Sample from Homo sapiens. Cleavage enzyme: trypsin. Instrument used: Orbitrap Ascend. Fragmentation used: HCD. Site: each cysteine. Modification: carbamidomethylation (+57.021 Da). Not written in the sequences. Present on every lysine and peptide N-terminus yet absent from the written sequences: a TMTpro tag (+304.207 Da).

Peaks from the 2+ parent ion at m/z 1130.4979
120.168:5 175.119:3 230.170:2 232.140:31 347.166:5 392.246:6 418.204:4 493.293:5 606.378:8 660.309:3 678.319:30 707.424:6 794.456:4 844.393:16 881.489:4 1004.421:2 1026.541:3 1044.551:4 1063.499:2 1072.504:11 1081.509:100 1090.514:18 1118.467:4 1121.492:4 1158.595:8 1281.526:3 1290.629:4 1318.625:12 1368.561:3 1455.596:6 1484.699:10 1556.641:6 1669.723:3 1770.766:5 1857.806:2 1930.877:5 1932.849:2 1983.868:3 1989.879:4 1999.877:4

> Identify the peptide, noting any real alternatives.
STLTSSYNCPS(ph)PYADGR
ID confidence: very strong, 99%

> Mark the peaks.
ion	m/z
y1	175.119
y2	232.140
y3	347.166
b1	392.246
y4	418.204
b2	493.293
b3	606.378
y6-H2O	660.309
y6	678.319
b4	707.424
b5	794.456
y8-H3PO4	844.393
b6	881.489
y9-H3PO4	1004.421
b7-H2O	1026.541
b7	1044.551
p-H3PO4++	1081.509
y10-H3PO4	1118.467
p-H2O++	1121.492
b8	1158.595
y11-H3PO4	1281.526
a9	1290.629
b9	1318.625
y12-H3PO4	1368.561
y13-H3PO4	1455.596
b11-H3PO4	1484.699
y14-H3PO4	1556.641
y15-H3PO4	1669.723
y16-H3PO4	1770.766
b15-H3PO4	1930.877

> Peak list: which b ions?
b1, b2, b3, b4, b5, b6, b7, b8 and b9.

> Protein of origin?
Cadherin EGF LAG seven-pass G-type receptor 2 (CELSR2, Q9HCU4), residues 2638 to 2654.